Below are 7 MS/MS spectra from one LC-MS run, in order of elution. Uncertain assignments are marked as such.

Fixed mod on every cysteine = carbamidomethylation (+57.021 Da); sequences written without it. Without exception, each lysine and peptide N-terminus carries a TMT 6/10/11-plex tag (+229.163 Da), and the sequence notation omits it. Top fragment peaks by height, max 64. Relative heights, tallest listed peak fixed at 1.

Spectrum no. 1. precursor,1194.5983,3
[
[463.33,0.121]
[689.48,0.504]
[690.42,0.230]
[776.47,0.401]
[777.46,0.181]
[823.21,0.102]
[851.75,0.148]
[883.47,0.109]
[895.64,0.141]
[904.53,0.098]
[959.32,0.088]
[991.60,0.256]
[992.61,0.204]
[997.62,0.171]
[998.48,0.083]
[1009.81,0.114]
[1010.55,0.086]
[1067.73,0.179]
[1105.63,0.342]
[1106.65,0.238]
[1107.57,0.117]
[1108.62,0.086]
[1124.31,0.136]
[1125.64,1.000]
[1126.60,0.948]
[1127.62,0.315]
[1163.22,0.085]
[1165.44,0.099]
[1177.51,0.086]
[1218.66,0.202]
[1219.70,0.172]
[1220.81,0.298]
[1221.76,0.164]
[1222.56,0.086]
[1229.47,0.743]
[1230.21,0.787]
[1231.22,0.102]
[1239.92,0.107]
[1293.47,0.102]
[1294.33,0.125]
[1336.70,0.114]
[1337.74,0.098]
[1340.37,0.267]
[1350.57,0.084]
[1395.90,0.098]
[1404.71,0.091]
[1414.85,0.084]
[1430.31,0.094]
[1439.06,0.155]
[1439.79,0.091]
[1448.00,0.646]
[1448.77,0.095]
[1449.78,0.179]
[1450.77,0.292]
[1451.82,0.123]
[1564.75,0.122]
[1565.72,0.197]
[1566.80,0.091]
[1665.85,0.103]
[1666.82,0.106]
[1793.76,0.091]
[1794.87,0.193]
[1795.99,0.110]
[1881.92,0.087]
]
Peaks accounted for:
- 463.33: y2 +SK
- 689.48: y4 +PE
- 776.47: y5 +S
- 904.53: y6 +Q
- 991.60: y7 +S
- 1105.63: y8 +N
- 1218.66: y9 +L
- 823.21: y13++
- 851.75: y14++ +G
- 959.32: y16++ +QS
- 1009.81: y17++ +T
- 1229.47: y21++
- 1293.47: y22++ +Q
- 1350.57: y23++ +N
- 883.47: b5
- 997.62: b6 +N
- 1125.64: b7 +Q
- 1336.70: b9 +PN
- 1449.78: b10 +L
- 1564.75: b11 +D
- 1665.85: b12 +T
- 1230.21: b20-H2O++
- 690.42: y4 M+1
- 777.46: y5 M+1
- 992.61: y7 M+1
- 998.48: b6 M+1
- 1106.65: y8 M+1
- 1219.70: y9 M+1
- 1337.74: b9 M+1
- 1666.82: b12 M+1
Top hit: FYSQQNQPNLDTQSGPESLLNSQSPESK
Estimated probability: 99%
Other possibilities: none close
Mods: only the fixed ones; Precursor error: +1.2 ppm; Explained intensity: 55%; Protein's organism: Homo sapiens

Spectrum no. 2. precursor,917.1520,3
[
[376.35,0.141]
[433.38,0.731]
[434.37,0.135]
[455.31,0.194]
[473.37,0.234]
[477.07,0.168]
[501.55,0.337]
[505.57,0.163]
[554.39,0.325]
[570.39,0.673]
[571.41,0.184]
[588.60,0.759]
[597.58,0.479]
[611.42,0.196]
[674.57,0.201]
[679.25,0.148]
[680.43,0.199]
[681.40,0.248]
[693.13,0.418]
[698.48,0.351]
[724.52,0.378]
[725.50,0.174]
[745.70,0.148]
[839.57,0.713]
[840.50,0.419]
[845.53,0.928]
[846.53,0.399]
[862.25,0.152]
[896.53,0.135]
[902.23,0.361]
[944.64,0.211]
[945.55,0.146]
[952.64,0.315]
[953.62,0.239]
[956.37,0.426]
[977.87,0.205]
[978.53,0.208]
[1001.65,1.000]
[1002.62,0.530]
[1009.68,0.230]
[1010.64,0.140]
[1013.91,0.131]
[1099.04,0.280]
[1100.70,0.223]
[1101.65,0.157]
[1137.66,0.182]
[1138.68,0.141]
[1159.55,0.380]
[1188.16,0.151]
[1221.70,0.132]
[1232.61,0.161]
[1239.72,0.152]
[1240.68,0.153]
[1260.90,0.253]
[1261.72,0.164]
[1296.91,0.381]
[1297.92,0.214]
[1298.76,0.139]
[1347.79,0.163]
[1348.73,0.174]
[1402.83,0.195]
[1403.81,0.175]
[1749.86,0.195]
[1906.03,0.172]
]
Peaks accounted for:
- 376.35: y1 +K
- 433.38: y2 +G
- 570.39: y3 +H
- 698.48: y4 +Q
- 845.53: y5 +F
- 944.64: y6 +V
- 1001.65: y7 +G
- 501.55: y7++
- 1100.70: y8 +V
- 1347.79: y10 +SC
- 674.57: y10++
- 956.37: y15++
- 1013.91: y16++ +D
- 1099.04: y18++ +GI
- 1232.61: y21++ +PAV
- 455.31: b3 +GPA
- 554.39: b4 +V
- 611.42: b5 +G
- 724.52: b6 +I
- 839.57: b7 +D
- 952.64: b8 +L
- 477.07: b8++
- 1009.68: b9 +G
- 505.57: b9++
- 1239.72: b11 +T[Formyl]T
- 1402.83: b12 +Y
- 745.70: b13++ +S
- 1159.55: b20++
- 680.43: y4-H2O
- 681.40: y4-NH3
- 1221.70: b11-H2O
- 693.13: b12-H2O++
- 434.37: y2 M+1
- 571.41: y3 M+1
- 725.50: b6 M+1
- 840.50: b7 M+1
- 846.53: y5 M+1
- 945.55: y6 M+1
- 953.62: b8 M+1
- 1002.62: y7 M+1
- 1010.64: b9 M+1
- 1101.65: y8 M+1
- 1403.81: b12 M+1
Top hit: GPAVGIDLGT[Formyl]TYSCVGVFQHGK
Estimated probability: 70%
Other possibilities: GPAVGIDLGTT[Formyl]YSCVGVFQHGK (confidence 20%)
Localization is not certain.
Protein's organism: Homo sapiens

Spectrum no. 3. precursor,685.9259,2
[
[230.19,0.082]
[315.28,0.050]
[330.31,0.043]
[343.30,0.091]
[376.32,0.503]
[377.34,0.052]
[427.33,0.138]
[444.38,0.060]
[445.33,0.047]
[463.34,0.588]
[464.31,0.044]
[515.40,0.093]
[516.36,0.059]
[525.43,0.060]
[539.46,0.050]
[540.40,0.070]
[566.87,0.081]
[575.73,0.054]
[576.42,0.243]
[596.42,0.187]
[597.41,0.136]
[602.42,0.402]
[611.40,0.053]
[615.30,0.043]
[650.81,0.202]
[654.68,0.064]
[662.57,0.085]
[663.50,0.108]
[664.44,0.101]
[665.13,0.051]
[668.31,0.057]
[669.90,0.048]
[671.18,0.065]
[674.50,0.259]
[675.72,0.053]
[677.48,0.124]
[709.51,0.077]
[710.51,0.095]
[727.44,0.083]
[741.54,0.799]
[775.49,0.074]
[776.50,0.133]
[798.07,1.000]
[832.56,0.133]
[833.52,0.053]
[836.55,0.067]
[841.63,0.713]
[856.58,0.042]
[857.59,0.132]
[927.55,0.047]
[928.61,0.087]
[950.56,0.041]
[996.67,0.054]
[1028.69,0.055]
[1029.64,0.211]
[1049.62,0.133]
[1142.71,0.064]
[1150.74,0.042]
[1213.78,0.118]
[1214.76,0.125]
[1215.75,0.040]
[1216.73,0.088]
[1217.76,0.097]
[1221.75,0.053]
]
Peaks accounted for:
- 376.32: y1 +K
- 539.46: y2 +Y
- 596.42: y3 +G
- 709.51: y4 +L
- 856.58: y5 +F
- 927.55: y6 +A
- 1028.69: y7 +T
- 343.30: b1 +L
- 444.38: b2 +T
- 515.40: b3 +A
- 662.57: b4 +F
- 775.49: b5 +L
- 832.56: b6 +G
- 315.28: a1
- 377.34: y1 M+1
- 833.52: b6 M+1
Top hit: LTAFLGYK
Estimated probability: 90%
Other possibilities: none close
Mods: only the fixed ones; Precursor error: -0.2 ppm; Explained intensity: 18%

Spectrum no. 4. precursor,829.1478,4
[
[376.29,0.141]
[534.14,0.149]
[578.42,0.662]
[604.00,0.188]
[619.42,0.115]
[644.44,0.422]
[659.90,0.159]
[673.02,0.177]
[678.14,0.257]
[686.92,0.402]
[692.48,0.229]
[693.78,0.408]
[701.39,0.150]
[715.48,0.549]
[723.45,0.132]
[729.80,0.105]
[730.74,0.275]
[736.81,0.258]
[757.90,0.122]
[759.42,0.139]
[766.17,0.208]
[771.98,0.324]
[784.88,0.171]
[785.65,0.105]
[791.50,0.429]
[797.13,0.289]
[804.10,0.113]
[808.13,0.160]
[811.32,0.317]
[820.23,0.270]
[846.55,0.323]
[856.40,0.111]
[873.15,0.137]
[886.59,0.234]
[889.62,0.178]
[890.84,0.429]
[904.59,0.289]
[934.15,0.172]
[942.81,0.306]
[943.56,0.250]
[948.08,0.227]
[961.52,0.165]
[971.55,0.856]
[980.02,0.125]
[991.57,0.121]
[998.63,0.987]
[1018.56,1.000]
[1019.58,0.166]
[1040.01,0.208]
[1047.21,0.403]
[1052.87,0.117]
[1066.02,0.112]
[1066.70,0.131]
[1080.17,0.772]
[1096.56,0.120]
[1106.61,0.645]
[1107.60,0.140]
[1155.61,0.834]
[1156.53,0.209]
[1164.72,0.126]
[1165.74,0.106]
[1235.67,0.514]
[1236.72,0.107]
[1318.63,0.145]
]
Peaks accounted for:
- 644.44: y5
- 759.42: y6 +D
- 846.55: y7 +S
- 961.52: y8 +D
- 1018.56: y9 +G
- 1155.61: y10 +H
- 578.42: y10++
- 1318.63: y11 +Y
- 659.90: y11++
- 942.81: y17++
- 971.55: y18++ +G
- 1040.01: y19++ +H
- 693.78: y19+++
- 980.02: y26+++
- 692.48: b3 +FWE
- 791.50: b4 +V
- 904.59: b5 +I
- 991.57: b6 +S
- 1106.61: b7 +D
- 1235.67: b8 +E
- 686.92: b9++ +H
- 715.48: b10++ +G
- 771.98: b11++ +I
- 948.08: b15++
- 998.63: b16++ +T
- 1080.17: b17++ +Y
- 890.84: b22+++
- 1047.21: b26+++
- 934.15: y17-H2O++
- 886.59: y16++ or b5-H2O
- 1019.58: y9 M+1
- 1107.60: b7 M+1
- 1156.53: y10 M+1
- 1236.72: b8 M+1
Top hit: FWEVISDEHGID[Dehydrated]PTGTYHGDSDLQLDR
Estimated probability: 55%
Other possibilities: FWEVISDEHGIDPTGT[Dehydrated]YHGDSDLQLDR (confidence 25%); FWEVISDEHGIDPT[Dehydrated]GTYHGDSDLQLDR (confidence 10%)
Localization is not certain.
Protein's organism: Homo sapiens

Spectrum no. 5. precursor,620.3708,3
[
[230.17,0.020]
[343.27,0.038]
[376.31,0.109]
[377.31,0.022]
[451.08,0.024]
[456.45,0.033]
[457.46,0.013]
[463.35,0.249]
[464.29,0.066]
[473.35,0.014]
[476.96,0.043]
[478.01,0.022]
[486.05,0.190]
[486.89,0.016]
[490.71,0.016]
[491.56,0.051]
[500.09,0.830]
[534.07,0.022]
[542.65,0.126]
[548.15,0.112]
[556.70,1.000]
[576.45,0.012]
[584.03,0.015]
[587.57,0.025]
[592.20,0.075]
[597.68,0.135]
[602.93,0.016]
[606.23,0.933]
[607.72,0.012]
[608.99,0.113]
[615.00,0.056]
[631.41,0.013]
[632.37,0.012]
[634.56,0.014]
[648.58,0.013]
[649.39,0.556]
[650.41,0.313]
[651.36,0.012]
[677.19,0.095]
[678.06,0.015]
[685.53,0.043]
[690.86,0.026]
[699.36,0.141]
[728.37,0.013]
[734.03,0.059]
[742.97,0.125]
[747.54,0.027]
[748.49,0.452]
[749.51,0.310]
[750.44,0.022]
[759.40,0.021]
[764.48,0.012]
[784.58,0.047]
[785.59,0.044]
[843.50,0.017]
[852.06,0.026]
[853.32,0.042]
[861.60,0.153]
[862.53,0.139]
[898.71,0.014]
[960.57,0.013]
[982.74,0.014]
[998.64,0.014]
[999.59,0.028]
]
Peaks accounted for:
- 376.31: y1 +K
- 463.35: y2 +S
- 649.39: y3 +W
- 748.49: y4 +V
- 861.60: y5 +L
- 685.53: y10++
- 343.27: b1 +I
- 747.54: b5
- 606.23: b9++
- 699.36: b10++ +W
- 500.09: y6++ or b7++
- 556.70: b8++ or y7++
- 377.31: y1 M+1
- 464.29: y2 M+1
- 650.41: y3 M+1
Top hit: IFGLSNHLVWSK
Estimated probability: 99%
Other possibilities: none close
Mods: only the fixed ones; Precursor error: +1.9 ppm; Explained intensity: 68%; Protein's organism: Homo sapiens

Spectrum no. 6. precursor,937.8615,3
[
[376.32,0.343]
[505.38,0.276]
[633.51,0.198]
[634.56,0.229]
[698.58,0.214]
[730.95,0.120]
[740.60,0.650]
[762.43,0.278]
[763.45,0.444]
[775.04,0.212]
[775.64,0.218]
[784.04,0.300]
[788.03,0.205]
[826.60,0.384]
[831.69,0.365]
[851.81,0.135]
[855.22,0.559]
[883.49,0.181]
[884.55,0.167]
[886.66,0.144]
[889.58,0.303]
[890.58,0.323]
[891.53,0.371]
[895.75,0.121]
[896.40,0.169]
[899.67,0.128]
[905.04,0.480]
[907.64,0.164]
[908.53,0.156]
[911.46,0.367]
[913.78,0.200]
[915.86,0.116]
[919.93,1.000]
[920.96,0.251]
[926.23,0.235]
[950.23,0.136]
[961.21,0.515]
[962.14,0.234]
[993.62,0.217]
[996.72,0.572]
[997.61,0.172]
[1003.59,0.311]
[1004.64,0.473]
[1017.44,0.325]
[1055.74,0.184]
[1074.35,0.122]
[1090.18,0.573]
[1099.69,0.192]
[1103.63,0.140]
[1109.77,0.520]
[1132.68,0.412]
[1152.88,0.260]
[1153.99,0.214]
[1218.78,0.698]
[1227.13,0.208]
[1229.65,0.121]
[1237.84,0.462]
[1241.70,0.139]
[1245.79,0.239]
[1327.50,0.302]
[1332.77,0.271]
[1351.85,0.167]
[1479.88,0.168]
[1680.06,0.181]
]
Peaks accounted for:
- 376.32: y1 +K
- 505.38: y2 +E
- 633.51: y3 +Q
- 762.43: y4 +E
- 890.58: y5 +Q
- 1003.59: y6 +L
- 1132.68: y7 +Q[Deamidated]
- 1245.79: y8 +L
- 1332.77: y9 +S
- 730.95: y10++ +Q
- 788.03: y11++ +N
- 993.62: y15++
- 698.58: b4
- 826.60: b5 +Q
- 883.49: b6 +G
- 996.72: b7 +L
- 1109.77: b8 +L
- 1237.84: b9 +Q
- 1351.85: b10 +N
- 1479.88: b11 +Q
- 740.60: b11++
- 784.04: b12++ +S
- 1680.06: b13 +L
- 905.04: b14++ +Q[Deamidated]
- 1090.18: b17++ +LQE
- 1218.78: b19++ +QE
- 899.67: y13-H2O++
- 775.04: b12-H2O++
- 831.69: b13-H2O++
- 997.61: b7 M+1
Top hit: VQQLQGLLQNQSLQ[Deamidated]LQEQEK
Estimated probability: 65%
Other possibilities: VQQLQGLLQNQSLQLQ[Deamidated]EQEK (confidence 25%)
Localization is not certain.
Protein's organism: Homo sapiens

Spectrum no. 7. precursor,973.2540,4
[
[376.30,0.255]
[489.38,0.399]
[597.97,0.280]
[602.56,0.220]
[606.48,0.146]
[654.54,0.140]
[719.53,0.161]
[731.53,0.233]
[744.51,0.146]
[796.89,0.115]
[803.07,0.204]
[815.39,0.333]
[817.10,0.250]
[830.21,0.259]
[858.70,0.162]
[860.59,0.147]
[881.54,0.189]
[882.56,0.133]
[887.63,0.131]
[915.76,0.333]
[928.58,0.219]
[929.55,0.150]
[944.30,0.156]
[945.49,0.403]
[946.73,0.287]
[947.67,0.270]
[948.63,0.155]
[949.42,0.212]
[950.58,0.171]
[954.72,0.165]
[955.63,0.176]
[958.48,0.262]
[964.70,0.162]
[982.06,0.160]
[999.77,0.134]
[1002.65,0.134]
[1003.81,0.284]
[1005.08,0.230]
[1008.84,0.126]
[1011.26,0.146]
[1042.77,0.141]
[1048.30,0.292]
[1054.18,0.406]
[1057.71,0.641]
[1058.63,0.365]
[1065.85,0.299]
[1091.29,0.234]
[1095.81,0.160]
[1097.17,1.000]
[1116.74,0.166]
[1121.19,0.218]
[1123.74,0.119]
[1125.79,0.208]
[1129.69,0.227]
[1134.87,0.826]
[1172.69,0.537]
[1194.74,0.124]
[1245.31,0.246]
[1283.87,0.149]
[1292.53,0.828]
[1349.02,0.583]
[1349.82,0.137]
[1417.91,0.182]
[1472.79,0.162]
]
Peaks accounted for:
- 376.30: y1 +K
- 489.38: y2 +L
- 602.56: y3 +I
- 731.53: y4 +E
- 860.59: y5 +E
- 887.63: y13++
- 944.30: y14++ +I
- 1008.84: y15++ +E
- 1065.85: y16++ +N
- 1292.53: y20++
- 1349.02: y21++ +I
- 945.49: y22+++ +H
- 744.51: b4
- 815.39: b5 +A
- 928.58: b6 +I
- 1057.71: b7 +E
- 597.97: b8++ +H
- 654.54: b9++ +I
- 817.10: b12++ +D[Dehydrated]EV
- 1002.65: b15++ +QNE
- 1116.74: b17++ +ID
- 915.76: b21+++
- 958.48: b22+++ +Q
- 1054.18: b25+++ +ASE
- 1097.17: b26+++ +E
- 1134.87: b27+++ +I
- 999.77: y15-H2O++
- 1129.69: y17++ or y8-NH3
- 1194.74: b18++ or b8
- 1058.63: b7 M+1
Top hit: EQQEAIEHID[Dehydrated]EVQNEIDRLNEQASEEILK
Estimated probability: 50%
Other possibilities: EQQEAIEHIDE[Dehydrated]VQNEIDRLNEQASEEILK (confidence 20%); EQQEAIEHIDEVQNE[Dehydrated]IDRLNEQASEEILK (confidence 5%)
Localization is not certain.

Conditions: The sample derives from Homo sapiens. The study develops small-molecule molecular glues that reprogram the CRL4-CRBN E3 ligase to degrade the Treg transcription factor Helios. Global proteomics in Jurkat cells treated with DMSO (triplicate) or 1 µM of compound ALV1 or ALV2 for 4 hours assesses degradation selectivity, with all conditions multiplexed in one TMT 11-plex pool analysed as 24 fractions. Experimental condition: run type: fraction series; strain: Jurkat; material: cells; health: T-cell acute lymphoblastic leukemia cell line; time: 4 hours; tmt channels: vehicle (DMSO) x3, ALV1 1 µM, ALV2 1 µM; fraction: 8. Peptides were generated by digestion with trypsin. Recorded with CID fragmentation (instrument: Orbitrap Fusion Lumos). The fragment scans are low resolution (about ±0.5 m/z).